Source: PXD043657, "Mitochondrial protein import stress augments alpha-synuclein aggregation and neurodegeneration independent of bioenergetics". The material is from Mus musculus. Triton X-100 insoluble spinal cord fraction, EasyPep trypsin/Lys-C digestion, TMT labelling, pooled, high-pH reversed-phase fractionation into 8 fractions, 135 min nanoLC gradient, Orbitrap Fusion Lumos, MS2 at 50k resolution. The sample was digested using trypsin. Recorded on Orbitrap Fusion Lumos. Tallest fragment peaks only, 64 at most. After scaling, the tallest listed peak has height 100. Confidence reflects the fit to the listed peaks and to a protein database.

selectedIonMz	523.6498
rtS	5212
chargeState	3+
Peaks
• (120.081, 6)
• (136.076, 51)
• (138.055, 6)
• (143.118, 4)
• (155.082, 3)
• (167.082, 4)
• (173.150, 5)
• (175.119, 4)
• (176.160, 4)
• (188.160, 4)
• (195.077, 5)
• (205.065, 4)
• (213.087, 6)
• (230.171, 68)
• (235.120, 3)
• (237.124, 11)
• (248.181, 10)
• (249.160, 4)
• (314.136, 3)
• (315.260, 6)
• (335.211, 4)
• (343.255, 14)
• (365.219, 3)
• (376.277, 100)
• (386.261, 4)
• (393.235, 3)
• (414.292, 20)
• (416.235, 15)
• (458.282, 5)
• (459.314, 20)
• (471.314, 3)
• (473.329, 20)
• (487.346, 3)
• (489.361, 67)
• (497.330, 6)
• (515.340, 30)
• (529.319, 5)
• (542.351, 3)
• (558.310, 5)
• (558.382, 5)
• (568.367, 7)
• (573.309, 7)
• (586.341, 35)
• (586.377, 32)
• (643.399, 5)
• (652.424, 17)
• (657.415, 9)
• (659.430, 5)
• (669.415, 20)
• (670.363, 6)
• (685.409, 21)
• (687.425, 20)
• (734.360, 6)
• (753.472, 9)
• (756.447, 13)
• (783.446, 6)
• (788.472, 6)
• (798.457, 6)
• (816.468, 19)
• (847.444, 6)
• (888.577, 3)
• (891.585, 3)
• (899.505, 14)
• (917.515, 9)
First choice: (tmt)-LATATETYIK(tmt)
Match probability: 0.99
Runners-up: none close
Mods: a TMT 6/10/11-plex tag on the N-terminus and a TMT 6/10/11-plex tag on K10 | Error: +3.1 ppm | Backbone bonds with an ion: 9 of 9 | Order not fixed by the main ion series: none
Peak assignments: 376.28: y1; 489.36: y2; 652.42: y3; 753.47: y4; 343.26: b1; 414.29: b2; 515.34: b3; 586.38: b4; 687.43: b5; 816.47: b6; 917.52: b7; 497.33: b3-H2O; 568.37: b4-H2O; 669.42: b5-H2O; 798.46: b6-H2O; 899.51: b7-H2O; 315.26: a1; 487.35: a3; 558.38: a4; 659.43: a5; 788.47: a6; 136.08: immonium Y; 230.17: whole tag